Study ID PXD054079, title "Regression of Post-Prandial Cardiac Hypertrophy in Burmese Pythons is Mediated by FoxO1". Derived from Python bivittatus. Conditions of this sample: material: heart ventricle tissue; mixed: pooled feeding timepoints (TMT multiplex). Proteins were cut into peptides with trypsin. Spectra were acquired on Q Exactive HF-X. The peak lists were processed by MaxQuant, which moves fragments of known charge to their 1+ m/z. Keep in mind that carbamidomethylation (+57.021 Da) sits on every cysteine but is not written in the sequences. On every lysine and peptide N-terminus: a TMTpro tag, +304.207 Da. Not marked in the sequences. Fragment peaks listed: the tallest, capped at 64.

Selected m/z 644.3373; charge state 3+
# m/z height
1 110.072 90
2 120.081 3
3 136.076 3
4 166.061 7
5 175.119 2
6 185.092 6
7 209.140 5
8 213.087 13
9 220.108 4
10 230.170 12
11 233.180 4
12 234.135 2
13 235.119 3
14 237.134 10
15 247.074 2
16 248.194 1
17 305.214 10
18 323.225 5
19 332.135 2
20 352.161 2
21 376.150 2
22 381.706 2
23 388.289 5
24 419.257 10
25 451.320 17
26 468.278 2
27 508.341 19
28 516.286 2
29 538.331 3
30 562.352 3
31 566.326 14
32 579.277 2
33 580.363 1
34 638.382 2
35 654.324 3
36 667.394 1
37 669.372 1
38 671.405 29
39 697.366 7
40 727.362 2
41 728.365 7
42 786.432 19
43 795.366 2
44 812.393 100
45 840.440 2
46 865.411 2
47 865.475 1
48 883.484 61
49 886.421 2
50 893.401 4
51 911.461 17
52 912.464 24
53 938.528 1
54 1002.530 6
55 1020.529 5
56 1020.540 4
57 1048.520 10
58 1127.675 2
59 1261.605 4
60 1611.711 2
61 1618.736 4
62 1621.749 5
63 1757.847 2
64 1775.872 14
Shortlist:
1. NFMDVHPDYGK (confident, 99%)
Modifications: only the fixed ones | Calculated monoisotopic mass: 1929.9904 Da | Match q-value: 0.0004 | Species: Python bivittatus | Order not shown by the fragments: none
Peaks accounted for: 110.072 [imm(H)] | 120.081 [imm(F)] | 136.076 [imm(Y)] | 185.092 [int PD-CO] | 209.140 [int VH-CO] | 213.087 [int PD] | 235.119 [int HP] | 237.134 [int VH] | 247.074 [int MD] | 305.214 [cleaved tag] | 352.161 [int DVH] | 376.150 [int PDY] | 419.257 [b1] | 451.320 [y1] | 508.341 [y2] | 538.331 [a2] | 566.326 [b2] | 669.372 [a3] | 671.405 [y3] | 697.366 [b3] | 786.432 [y4] | 795.366 [b4-NH3] | 812.393 [b4] | 865.475 [y5-H2O] | 883.484 [y5] | 911.461 [b5] | 1002.530 [y6-H2O] | 1020.529 [a6] | 1020.540 [y6] | 1048.520 [b6]